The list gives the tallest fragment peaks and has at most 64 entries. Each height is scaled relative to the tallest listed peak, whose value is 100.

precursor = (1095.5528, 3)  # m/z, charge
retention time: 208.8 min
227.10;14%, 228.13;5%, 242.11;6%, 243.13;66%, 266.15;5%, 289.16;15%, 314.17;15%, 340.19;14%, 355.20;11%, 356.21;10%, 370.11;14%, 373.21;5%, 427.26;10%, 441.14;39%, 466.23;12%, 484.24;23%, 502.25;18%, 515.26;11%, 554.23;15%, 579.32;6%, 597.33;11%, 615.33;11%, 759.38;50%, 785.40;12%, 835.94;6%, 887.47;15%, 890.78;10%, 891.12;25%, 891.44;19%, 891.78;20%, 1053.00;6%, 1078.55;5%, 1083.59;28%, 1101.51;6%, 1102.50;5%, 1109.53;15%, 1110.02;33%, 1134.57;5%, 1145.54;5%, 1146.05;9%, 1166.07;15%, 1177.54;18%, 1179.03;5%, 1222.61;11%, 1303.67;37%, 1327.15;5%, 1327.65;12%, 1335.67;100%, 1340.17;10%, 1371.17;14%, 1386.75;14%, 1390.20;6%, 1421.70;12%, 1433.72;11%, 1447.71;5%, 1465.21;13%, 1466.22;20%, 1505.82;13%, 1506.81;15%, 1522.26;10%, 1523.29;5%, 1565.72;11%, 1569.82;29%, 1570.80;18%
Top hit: LEISTAPEIINC(+57.02)C(+57.02)LTPEM(+15.99)LPVKPFPENR
Certainty: near certain, 99%
Mods: carbamidomethylation on C12, carbamidomethylation on C13 and oxidation on M18
Chemical formula: C144H234N36O45S3
Monoisotopic mass: 3283.6291 Da
Precursor mass error: +2.3 ppm
Share of listed intensity explained: 56%
Protein: Dedicator of cytokinesis protein 8 (DOCK8, Q8NF50)
Location: 510-537
Protein's organism: Homo sapiens
Precursor neutral mass: 3283.637 Da
Fragment matches: 289.16 -> y2, 515.26 -> y4, 759.38 -> y6, 887.47 -> y7, 1083.59 -> y9, 1569.82 -> y13, 785.40 -> y13(2+), 835.94 -> y14(2+), 1109.53 -> y18(2+), 1166.07 -> y19(2+), 1222.61 -> y20(2+), 1335.67 -> y22(2+), 1371.17 -> y23(2+), 1421.70 -> y24(2+), 1465.21 -> y25(2+), 243.13 -> b2, 356.21 -> b3, 615.33 -> b6, 1327.15 -> y22-NH3(2+), 597.33 -> b6-H2O, 1303.67 -> b23-NH3(2+), 227.10 -> internal-PE, 228.13 -> internal-IN, 340.19 -> internal-PEI, 373.21 -> internal-ISTA, 1110.02 -> y18(2+) 13C, 1327.65 -> y22-NH3(2+) 13C

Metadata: Organism of origin: Homo sapiens. Recorded for this sample: material: peripheral blood mononuclear cell nuclear extract; treatment: none (nuclear proteome); extract: nuclear extract, FASP digest; method: label-free, SAX fractionation; fraction: SAX pH 4. Digested with trypsin. Fragmentation was carried out by HCD.